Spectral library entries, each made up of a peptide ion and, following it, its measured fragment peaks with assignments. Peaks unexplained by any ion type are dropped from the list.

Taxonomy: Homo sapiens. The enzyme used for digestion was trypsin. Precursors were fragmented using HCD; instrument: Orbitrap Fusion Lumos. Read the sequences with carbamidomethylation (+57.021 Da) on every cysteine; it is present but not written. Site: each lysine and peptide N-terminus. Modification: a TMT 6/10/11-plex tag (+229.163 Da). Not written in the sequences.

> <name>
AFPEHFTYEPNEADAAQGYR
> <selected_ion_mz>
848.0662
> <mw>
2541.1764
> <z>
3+
| peak_mz | height | assignment |
| ----- | ----- | ----- |
| 110.071 | 47 | immonium H |
| 120.080 | 13 | immonium F |
| 136.075 | 13 | immonium Y |
| 158.091 | 2 | y1-NH3 |
| 175.119 | 10 | y1 |
| 212.103 | 8 | internal PN |
| 221.129 | 3 | internal FT-CO |
| 230.170 | 28 | whole tag |
| 244.093 | 3 | internal NE |
| 249.124 | 3 | internal FT |
| 285.134 | 5 | internal HF |
| 301.207 | 13 | b1 |
| 315.129 | 3 | internal NEA |
| 341.147 | 4 | internal EPN |
| 364.163 | 3 | internal PEH |
| 397.211 | 5 | b5-H2O²⁺ |
| 406.219 | 100 | b5²⁺ |
| 412.182 | 5 | internal PNEA |
| 448.276 | 30 | b2 |
| 479.753 | 22 | b6²⁺ |
| 521.271 | 47 | b7-H2O²⁺ |
| 527.210 | 7 | internal PNEAD |
| 530.276 | 26 | b7²⁺ |
| 594.299 | 6 | y5 |
| 602.803 | 6 | b8-H2O²⁺ |
| 611.809 | 5 | b8²⁺ |
| 646.376 | 13 | a4 |
| 665.337 | 43 | y6 |
| 667.318 | 3 | b9-H2O²⁺ |
| 674.371 | 99 | b4 |
| 676.334 | 8 | b9²⁺ |
| 780.366 | 15 | y7 |
| 783.433 | 8 | a5 |
| 811.430 | 21 | b5 |
| 851.400 | 19 | y8 |
| 930.502 | 4 | a6 |
| 958.491 | 5 | b6 |
| 980.440 | 9 | y9 |
| 1094.487 | 13 | y10 |
| 1174.518 | 5 | y11-NH3 |
| 1191.536 | 72 | y11 |
| 1320.576 | 7 | y12 |
| 1483.643 | 7 | y13 |
| 1484.655 | 7 | y13+i |
$$$$
Posterior probability: 0.99

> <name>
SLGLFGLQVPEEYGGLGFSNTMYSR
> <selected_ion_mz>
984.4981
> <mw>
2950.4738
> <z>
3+
| peak_mz | height | assignment |
| ----- | ----- | ----- |
| 120.080 | 14 | immonium F |
| 136.075 | 6 | immonium Y |
| 143.117 | 6 | internal LG-CO |
| 171.112 | 3 | internal LG |
| 175.118 | 7 | y1 |
| 199.107 | 10 | internal PE-CO |
| 227.102 | 20 | internal PE |
| 230.169 | 9 | whole tag |
| 242.149 | 5 | internal LQ |
| 259.092 | 3 | internal EE |
| 262.150 | 7 | y2 |
| 356.145 | 28 | internal PEE |
| 408.186 | 3 | y3-NH3 |
| 425.214 | 7 | y3 |
| 430.286 | 4 | b2 |
| 487.309 | 14 | b3 |
| 519.210 | 5 | internal PEEY |
| 556.254 | 6 | y4 |
| 600.392 | 36 | b4 |
| 633.251 | 4 | internal PEEYGG |
| 657.305 | 4 | y5 |
| 719.461 | 3 | a5 |
| 747.461 | 28 | b5 |
| 754.319 | 3 | y6-NH3 |
| 771.348 | 8 | y6 |
| 804.483 | 100 | b6 |
| 858.379 | 19 | y7 |
| 889.569 | 11 | a7 |
| 904.400 | 5 | y16²⁺ |
| 917.567 | 43 | b7 |
| 1005.450 | 13 | y8 |
| 1017.626 | 11 | a8 |
| 1045.624 | 82 | b8 |
| 1062.470 | 53 | y9 |
| 1144.694 | 57 | b9 |
| 1175.556 | 8 | y10 |
| 1232.574 | 14 | y11 |
| 1289.597 | 36 | y12 |
| 1452.663 | 18 | y13 |
| 1563.693 | 3 | y14-H2O |
| 1581.704 | 6 | y14 |
| 1807.801 | 11 | y16 |
$$$$
Posterior probability: 0.99

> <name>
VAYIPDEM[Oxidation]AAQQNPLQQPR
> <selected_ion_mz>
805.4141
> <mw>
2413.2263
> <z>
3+
| peak_mz | height | assignment |
| ----- | ----- | ----- |
| 136.076 | 4 | immonium Y |
| 143.081 | 3 | internal AA |
| 175.119 | 12 | y1 |
| 213.086 | 13 | internal PD |
| 230.170 | 16 | whole tag |
| 255.145 | 5 | y2-NH3 |
| 257.123 | 3 | internal QQ |
| 272.171 | 26 | y2 |
| 277.086 | 4 | internal EM[Oxidation] |
| 329.239 | 7 | b1 |
| 339.201 | 5 | internal PLQ |
| 342.130 | 21 | internal PDE |
| 383.205 | 3 | y3-NH3 |
| 400.229 | 15 | y3 |
| 400.278 | 16 | b2 |
| 467.263 | 4 | internal PLQQ |
| 489.165 | 21 | internal PDEM[Oxidation] |
| 511.261 | 4 | y4-NH3 |
| 528.291 | 11 | y4 |
| 535.344 | 7 | a3 |
| 560.203 | 3 | internal PDEM[Oxidation]A |
| 563.339 | 64 | b3 |
| 648.426 | 9 | a4 |
| 676.423 | 100 | b4 |
| 721.402 | 3 | y6-NH3 |
| 738.426 | 51 | y6 |
| 852.466 | 22 | y7 |
| 888.499 | 17 | b6 |
| 963.503 | 5 | y8-NH3 |
| 964.502 | 5 | y8-NH3+i |
| 980.527 | 17 | y8 |
| 1017.538 | 13 | b7 |
| 1091.552 | 5 | y9-NH3 |
| 1108.585 | 17 | y9 |
| 1179.615 | 11 | y10 |
| 1250.659 | 7 | y11 |
$$$$
Posterior probability: 0.99

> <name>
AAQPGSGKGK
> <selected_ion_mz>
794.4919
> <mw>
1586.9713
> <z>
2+
| peak_mz | height | assignment |
| ----- | ----- | ----- |
| 230.170 | 42 | whole tag |
| 273.212 | 10 | a1 |
| 301.207 | 21 | b1 |
| 344.248 | 5 | a2 |
| 372.245 | 33 | b2 |
| 376.277 | 4 | y1 |
| 433.296 | 6 | y2 |
| 467.810 | 3 | y5²⁺ |
| 472.309 | 17 | a3 |
| 500.303 | 53 | b3 |
| 544.844 | 35 | y7²⁺ |
| 578.344 | 4 | b8²⁺ |
| 608.876 | 4 | y8²⁺ |
| 644.393 | 12 | y9²⁺ |
| 785.490 | 6 | p-H2O²⁺ |
| 785.973 | 11 | p-NH3²⁺ |
| 790.551 | 3 | y3 |
| 847.578 | 9 | y4 |
| 934.594 | 5 | y5 |
| 991.620 | 10 | y6 |
| 1088.680 | 100 | y7 |
| 1199.710 | 5 | y8-NH3 |
| 1216.745 | 4 | y8 |
| 1287.776 | 12 | y9 |
$$$$
Posterior probability: 0.99

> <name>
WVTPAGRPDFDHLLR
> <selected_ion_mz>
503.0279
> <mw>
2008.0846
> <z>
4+
| peak_mz | height | assignment |
| ----- | ----- | ----- |
| 110.071 | 68 | immonium H |
| 120.081 | 61 | immonium F |
| 141.102 | 6 | internal PA-CO |
| 169.097 | 6 | internal PA |
| 173.129 | 6 | internal VT-CO |
| 175.119 | 48 | y1 |
| 183.113 | 9 | internal VT-H2O |
| 201.123 | 12 | internal VT |
| 213.088 | 6 | internal PD |
| 223.156 | 7 | internal HL-CO |
| 230.170 | 84 | whole tag |
| 251.150 | 5 | internal HL |
| 269.677 | 19 | y4²⁺ |
| 271.176 | 5 | y2-NH3 |
| 288.204 | 25 | y2 |
| 382.220 | 11 | internal PAGR |
| 388.256 | 16 | a1 |
| 401.288 | 35 | y3 |
| 416.251 | 82 | b1 |
| 465.250 | 24 | y12³⁺ |
| 487.320 | 15 | a2 |
| 498.525 | 7 | p-H2O⁴⁺ |
| 499.298 | 8 | b7²⁺ |
| 506.765 | 7 | y8²⁺ |
| 515.319 | 91 | b2 |
| 538.346 | 51 | y4 |
| 594.299 | 18 | internal PAGRPD |
| 598.358 | 8 | b3-H2O |
| 605.334 | 22 | b9²⁺ |
| 613.326 | 16 | y10²⁺ |
| 616.363 | 27 | b3 |
| 648.844 | 40 | y11²⁺ |
| 653.376 | 6 | y5 |
| 688.361 | 19 | y12-H2O²⁺ |
| 697.370 | 100 | y12²⁺ |
| 736.377 | 51 | b11²⁺ |
| 747.893 | 9 | y13²⁺ |
| 797.429 | 5 | y14²⁺ |
| 800.442 | 18 | y6 |
| 994.512 | 6 | y8-H2O |
| 1012.518 | 28 | y8 |
$$$$
Posterior probability: 0.99